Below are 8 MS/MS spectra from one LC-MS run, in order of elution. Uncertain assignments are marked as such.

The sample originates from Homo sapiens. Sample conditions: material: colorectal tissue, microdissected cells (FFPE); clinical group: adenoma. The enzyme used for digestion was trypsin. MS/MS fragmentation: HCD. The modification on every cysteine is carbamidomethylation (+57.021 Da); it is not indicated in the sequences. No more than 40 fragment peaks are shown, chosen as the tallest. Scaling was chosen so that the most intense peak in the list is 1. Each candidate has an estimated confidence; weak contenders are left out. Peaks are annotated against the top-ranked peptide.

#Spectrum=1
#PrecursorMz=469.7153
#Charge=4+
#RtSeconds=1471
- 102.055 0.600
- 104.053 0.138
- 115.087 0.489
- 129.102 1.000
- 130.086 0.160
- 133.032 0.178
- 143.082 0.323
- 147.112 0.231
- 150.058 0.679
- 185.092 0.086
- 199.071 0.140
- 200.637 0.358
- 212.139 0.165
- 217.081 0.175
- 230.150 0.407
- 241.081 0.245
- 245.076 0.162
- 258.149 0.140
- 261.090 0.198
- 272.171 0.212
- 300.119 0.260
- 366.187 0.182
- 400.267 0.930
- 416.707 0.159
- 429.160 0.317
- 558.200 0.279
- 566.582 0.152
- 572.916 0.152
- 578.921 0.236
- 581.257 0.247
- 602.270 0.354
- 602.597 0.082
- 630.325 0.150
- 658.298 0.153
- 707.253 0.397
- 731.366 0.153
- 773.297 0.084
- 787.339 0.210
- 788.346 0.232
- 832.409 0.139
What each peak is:
147.112,y1 +K
400.267,y3 +PR
200.637,y3++
258.149,y4++ +D
630.325,y5 +D
731.366,y6 +T
366.187,y6++
832.409,y7 +T
416.707,y7++
602.270,y15+++
143.082,b2 +AA
129.102,y1-H2O
130.086,y1-NH3
115.087,a2
429.160,int TDDP
102.055,immonium E
Best candidate: AAQRDN[Deamidated]EEETTDDPRK [low]; or AAQ[Deamidated]RDNEEETTDDPRK [very low]; or AAQRDNEEETTDDPRK isolated at M+1 [very low]

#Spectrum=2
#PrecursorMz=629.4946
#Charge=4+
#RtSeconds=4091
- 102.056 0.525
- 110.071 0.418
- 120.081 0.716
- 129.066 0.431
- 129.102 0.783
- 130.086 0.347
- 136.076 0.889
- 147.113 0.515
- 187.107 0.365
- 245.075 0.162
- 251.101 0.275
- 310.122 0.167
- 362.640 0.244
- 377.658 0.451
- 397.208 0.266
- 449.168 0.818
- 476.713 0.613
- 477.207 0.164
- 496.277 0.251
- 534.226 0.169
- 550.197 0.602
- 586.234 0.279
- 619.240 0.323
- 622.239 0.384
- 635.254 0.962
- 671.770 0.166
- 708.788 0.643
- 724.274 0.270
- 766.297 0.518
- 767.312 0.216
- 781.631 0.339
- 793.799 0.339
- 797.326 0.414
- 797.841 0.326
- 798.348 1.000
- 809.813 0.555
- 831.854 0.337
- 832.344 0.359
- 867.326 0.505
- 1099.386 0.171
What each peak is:
147.113,y1 +K
476.713,y8++
534.226,y9++ +D
635.254,y11++ +SD
708.788,y12++ +F
766.297,y13++ +D
809.813,y14++ +S
867.326,y15++ +D
619.240,b6
310.122,b6++
449.168,b8++ +YD
1099.386,b10 +SD
550.197,b10++
129.102,y1-H2O
130.086,y1-NH3
245.075,int DE
102.056,immonium E
110.071,immonium H
120.081,immonium F
136.076,immonium Y
Best candidate: [Acetyl]-MHGHGGYDSDFSDDERCGESSK [high]

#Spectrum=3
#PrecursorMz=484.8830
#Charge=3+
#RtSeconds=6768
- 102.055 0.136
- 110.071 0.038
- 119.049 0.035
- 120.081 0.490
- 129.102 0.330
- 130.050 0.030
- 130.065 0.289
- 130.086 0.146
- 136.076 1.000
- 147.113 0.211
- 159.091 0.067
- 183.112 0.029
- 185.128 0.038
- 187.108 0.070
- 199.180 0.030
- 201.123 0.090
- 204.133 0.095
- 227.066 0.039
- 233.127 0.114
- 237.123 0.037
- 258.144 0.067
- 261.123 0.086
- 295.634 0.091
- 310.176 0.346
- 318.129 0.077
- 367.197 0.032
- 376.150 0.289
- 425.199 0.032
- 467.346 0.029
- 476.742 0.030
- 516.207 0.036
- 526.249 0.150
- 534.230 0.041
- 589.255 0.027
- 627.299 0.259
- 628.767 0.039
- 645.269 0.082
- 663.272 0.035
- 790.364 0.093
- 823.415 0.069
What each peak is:
147.113,y1 +K
310.176,y2 +Y
425.199,y3 +D
526.249,y4 +T
627.299,y5 +T
790.364,y6 +Y
261.123,b2 +PY
376.150,b3 +D
663.272,b5 +WT
129.102,y1-H2O
130.086,y1-NH3
645.269,b5-H2O
233.127,a2
318.129,int TTD
136.076,immonium Y
159.091,immonium W
Best candidate: PYDWTYTTDYK [very high]

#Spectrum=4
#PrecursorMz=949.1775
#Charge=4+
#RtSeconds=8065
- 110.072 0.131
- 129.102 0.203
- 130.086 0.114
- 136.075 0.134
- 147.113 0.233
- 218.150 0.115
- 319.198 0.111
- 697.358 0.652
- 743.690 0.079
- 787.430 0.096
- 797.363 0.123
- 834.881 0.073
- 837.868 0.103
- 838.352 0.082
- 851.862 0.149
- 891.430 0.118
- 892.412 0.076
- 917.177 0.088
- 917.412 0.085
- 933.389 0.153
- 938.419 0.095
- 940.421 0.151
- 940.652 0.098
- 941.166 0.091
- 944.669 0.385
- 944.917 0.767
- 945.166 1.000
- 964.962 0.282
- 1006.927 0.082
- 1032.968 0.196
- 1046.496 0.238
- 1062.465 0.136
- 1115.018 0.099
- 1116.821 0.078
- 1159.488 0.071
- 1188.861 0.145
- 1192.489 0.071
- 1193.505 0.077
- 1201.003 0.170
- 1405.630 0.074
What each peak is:
147.113,y1 +K
218.150,y2 +A
319.198,y3 +T
697.358,y12++
834.881,y14++ +CD
891.430,y15++ +I
964.962,y16++ +F
1046.496,y17++ +Y
1115.018,y18++ +H
743.690,y18+++
1405.630,b12
851.862,b14++ +CH
933.389,b15++ +Y
1006.927,b16++ +F
1201.003,b19++ +ICD
129.102,y1-H2O
130.086,y1-NH3
1192.489,b19-NH3++
944.669,precursor-H2O++++
944.917,precursor-NH3++++
110.072,immonium H
136.075,immonium Y
945.166,precursor-NH3++++ isotope
Best candidate: ETTEEIRQMGTECHYFICDVGNREEVYQTAK [high]

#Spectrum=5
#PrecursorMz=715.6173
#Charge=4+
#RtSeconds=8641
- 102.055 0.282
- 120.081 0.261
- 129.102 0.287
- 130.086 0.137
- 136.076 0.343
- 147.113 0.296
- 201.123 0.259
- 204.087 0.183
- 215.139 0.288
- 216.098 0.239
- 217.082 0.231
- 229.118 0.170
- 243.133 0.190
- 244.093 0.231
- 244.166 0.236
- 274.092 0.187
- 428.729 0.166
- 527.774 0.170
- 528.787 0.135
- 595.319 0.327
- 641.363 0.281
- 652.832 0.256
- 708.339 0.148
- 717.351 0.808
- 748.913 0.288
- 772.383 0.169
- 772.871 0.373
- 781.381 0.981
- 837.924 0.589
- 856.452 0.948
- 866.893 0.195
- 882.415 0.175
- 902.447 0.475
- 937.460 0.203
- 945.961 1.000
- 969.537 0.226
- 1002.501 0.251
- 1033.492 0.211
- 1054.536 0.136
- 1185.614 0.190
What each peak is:
147.113,y1 +K
595.319,y10++
652.832,y11++ +D
717.351,y12++ +E
781.381,y13++ +Q
837.924,y14++ +L
902.447,y15++ +E
945.961,y16++ +S
1002.501,y17++ +I
641.363,b5
856.452,b7 +SQ
428.729,b7++
969.537,b8 +I
528.787,b9++ +S
1185.614,b10 +E
129.102,y1-H2O
130.086,y1-NH3
708.339,y12-H2O++
772.383,y13-H2O++
772.871,y13-NH3++
201.123,int IS
215.139,int EL-CO
216.098,int SQ
217.082,int ES
229.118,int DL
243.133,int EL
102.055,immonium E
Best candidate: IRELESQISELQEDLESERASRNK [high]

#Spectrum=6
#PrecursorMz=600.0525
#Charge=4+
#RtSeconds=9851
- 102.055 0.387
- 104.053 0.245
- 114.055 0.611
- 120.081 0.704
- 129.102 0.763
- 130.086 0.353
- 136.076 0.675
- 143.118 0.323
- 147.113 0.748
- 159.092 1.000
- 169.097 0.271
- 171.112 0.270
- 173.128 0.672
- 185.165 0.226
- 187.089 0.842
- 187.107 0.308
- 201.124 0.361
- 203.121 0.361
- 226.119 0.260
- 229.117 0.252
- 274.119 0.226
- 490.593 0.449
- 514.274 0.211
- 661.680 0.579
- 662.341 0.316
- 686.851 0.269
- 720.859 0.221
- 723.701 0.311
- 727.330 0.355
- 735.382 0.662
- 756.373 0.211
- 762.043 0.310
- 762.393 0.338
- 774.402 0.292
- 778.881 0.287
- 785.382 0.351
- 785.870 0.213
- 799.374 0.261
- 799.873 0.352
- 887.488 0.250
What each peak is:
147.113,y1 +K
774.402,y6
887.488,y7 +I
686.851,y12++
735.382,y13++ +P
490.593,y13+++
661.680,y18+++
723.701,y19+++ +W
762.043,y20+++ +D
114.055,b1 +[Acetyl]-A
129.102,y1-H2O
130.086,y1-NH3
187.089,y3-NH3++
143.118,int AV-CO
171.112,int AV
201.124,int VE-CO
226.119,int PGA
229.117,int VE
102.055,immonium E
159.092,immonium W
Best candidate: [Acetyl]-ADWARAQSPGAVEEILDRENK [high]

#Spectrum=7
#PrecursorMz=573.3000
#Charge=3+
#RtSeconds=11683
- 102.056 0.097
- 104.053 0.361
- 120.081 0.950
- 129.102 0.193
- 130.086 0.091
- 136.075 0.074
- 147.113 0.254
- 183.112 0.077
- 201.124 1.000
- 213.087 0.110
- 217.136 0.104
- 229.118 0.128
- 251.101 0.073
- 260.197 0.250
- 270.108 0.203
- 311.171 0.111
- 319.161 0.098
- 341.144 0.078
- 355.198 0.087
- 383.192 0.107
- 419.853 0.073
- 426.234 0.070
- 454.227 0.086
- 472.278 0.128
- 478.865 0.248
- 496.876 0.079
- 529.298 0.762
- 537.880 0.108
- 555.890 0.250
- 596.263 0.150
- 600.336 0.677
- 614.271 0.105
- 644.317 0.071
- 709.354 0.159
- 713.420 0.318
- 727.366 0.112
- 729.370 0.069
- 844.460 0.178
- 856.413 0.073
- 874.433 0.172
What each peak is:
147.113,y1 +K
260.197,y2 +L
472.278,y4 +PD
529.298,y5 +G
600.336,y6 +A
713.420,y7 +L
844.460,y8 +M
311.171,b3 +NPV
727.366,b7
874.433,b8 +F
129.102,y1-H2O
130.086,y1-NH3
596.263,b6-H2O
709.354,b7-H2O
856.413,b8-H2O
183.112,int SI-H2O
201.124,int SI
213.087,int PD
229.118,int DL
270.108,int GPD
341.144,int AGPD
383.192,int GPDL
102.056,immonium E
104.053,immonium M
120.081,immonium F
Best candidate: NPVSESIFMLAGPDLK [very high]

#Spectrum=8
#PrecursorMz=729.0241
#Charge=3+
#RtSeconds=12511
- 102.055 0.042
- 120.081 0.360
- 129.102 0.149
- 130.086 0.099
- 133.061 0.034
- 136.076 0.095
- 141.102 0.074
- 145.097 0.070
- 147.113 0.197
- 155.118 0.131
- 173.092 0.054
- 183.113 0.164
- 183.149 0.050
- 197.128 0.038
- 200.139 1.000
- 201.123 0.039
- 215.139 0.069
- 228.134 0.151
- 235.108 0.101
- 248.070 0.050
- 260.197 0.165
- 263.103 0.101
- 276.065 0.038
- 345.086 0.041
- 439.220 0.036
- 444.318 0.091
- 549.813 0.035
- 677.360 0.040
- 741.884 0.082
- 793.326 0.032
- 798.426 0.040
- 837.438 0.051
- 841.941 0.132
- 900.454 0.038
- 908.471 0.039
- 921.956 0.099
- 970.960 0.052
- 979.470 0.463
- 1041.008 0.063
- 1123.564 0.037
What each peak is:
147.113,y1 +K
260.197,y2 +L
444.318,y4 +AI
677.360,y11++
741.884,y12++ +E
798.426,y13++ +I
841.941,y14++ +S
921.956,y15++ +C
979.470,y16++ +N[Deamidated]
228.134,b2 +NI
129.102,y1-H2O
130.086,y1-NH3
970.960,y16-NH3++
200.139,a2
183.113,int SI-H2O
201.123,int SI
235.108,int SF
248.070,int CS
263.103,int FD
276.065,int N[Deamidated]C
102.055,immonium E
120.081,immonium F
Best candidate: NIN[Deamidated]CSIEESFQRFDAILK [very high]